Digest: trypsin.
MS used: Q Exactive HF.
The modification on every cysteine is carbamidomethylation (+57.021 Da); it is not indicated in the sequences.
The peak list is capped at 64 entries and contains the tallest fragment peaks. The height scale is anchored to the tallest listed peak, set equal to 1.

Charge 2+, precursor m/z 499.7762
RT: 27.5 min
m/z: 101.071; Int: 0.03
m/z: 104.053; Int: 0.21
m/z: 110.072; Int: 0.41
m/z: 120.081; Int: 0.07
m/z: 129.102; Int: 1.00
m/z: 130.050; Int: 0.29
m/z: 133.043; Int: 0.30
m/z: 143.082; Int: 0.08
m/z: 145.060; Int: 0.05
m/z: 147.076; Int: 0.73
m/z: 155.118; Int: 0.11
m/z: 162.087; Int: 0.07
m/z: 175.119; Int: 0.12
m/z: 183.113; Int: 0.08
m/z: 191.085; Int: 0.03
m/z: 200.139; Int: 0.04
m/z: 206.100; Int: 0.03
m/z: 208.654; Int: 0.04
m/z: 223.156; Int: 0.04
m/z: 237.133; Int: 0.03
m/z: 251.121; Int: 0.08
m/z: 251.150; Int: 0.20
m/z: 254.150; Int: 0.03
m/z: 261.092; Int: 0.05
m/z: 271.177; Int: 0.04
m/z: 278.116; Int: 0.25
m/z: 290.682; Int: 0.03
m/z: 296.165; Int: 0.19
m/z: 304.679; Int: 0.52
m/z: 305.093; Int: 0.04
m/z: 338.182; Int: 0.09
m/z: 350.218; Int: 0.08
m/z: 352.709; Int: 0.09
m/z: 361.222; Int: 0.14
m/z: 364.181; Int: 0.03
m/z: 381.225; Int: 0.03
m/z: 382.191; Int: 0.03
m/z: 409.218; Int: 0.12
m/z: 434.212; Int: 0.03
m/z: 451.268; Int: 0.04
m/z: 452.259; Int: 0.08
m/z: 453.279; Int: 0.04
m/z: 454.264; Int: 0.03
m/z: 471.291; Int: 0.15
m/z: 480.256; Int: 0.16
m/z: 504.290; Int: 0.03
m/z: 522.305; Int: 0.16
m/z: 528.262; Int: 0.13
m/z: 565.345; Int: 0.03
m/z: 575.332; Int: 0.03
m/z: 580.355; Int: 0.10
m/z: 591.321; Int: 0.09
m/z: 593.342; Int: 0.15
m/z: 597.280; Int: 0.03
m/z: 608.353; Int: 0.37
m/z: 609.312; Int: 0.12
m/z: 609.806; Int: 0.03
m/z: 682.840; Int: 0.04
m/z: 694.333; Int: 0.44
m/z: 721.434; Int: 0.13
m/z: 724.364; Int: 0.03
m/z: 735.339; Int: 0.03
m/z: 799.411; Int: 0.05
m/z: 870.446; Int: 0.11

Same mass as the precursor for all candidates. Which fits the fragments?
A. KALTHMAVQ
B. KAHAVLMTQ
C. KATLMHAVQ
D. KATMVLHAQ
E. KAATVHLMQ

E
Matching the b and y ions to the spectrum gives 4 for A, 5 for B, 4 for C, 4 for D and 12 for E.

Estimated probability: 99%
Peak labels:
| m/z | ion |
|---|---|
| 101.071 | Imm-Q |
| 104.053 | Imm-M |
| 110.072 | Imm-H |
| 130.050 | y1-NH3+ |
| 143.082 | int. AA |
| 147.076 | y1+ |
| 183.113 | b2-NH3+ |
| 200.139 | b2+ |
| 223.156 | int. HL-CO |
| 237.133 | int. VH |
| 251.150 | int. HL |
| 254.150 | b3-NH3+ |
| 261.092 | y2-NH3+ |
| 271.177 | b3+ |
| 278.116 | y2+ |
| 296.165 | b6-NH3++ |
| 304.679 | b6++ |
| 338.182 | int. TVH |
| 350.218 | int. VHL |
| 352.709 | b7-NH3++ |
| 361.222 | b7++ |
| 382.191 | int. HLM |
| 409.218 | int. ATVH |
| 451.268 | int. TVHL |
| 453.279 | b5-H2O+ |
| 454.264 | b5-NH3+ |
| 471.291 | b5+ |
| 528.262 | y4+ |
| 580.355 | a6+ |
| 591.321 | b6-NH3+ |
| 608.353 | b6+ |
| 721.434 | b7+ |
| 799.411 | y7+ |
| 870.446 | y8+ |